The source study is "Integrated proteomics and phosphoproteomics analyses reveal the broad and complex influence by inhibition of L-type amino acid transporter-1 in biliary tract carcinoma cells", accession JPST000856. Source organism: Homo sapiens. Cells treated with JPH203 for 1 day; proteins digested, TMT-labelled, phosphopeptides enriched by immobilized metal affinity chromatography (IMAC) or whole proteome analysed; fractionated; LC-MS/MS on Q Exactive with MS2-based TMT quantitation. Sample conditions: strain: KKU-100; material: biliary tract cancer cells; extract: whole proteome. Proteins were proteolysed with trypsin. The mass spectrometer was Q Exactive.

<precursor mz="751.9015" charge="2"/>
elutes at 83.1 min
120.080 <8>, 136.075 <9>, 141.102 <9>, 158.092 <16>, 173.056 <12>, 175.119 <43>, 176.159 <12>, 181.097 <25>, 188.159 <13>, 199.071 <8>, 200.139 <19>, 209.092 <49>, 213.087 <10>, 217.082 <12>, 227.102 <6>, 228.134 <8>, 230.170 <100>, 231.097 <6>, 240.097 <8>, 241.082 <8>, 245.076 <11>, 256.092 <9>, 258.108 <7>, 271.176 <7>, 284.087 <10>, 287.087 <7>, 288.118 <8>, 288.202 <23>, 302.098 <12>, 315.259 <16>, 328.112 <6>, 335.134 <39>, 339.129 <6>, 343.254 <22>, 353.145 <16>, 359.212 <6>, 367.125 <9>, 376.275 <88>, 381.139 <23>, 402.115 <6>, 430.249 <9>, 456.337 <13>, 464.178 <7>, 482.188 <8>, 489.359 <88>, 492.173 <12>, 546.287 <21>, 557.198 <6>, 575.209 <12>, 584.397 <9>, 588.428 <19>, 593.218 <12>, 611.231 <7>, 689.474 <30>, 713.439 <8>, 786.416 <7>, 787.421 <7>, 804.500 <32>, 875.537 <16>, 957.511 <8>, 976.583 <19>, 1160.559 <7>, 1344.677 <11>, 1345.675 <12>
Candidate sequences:
#1 (tmt)-LLQEEN(deam)EELR (prob. 98%)
Modified residues: a TMT 6/10/11-plex tag on the N-terminus and deamidation on N6 | Formula: C61[13C]4H108N15[15N]O24 | Matched intensity: 26% | Bond coverage: 7 of 9 | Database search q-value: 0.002 | Organism: Homo sapiens | Measured neutral mass: 1501.788 Da
Annotation:
175.12: y1
288.20: y2
546.29: y4
343.25: b1
456.34: b2
584.40: b3
713.44: b4
957.51: b6
158.09: y1-NH3
271.18: y2-NH3
315.26: a1
230.17: cleaved tag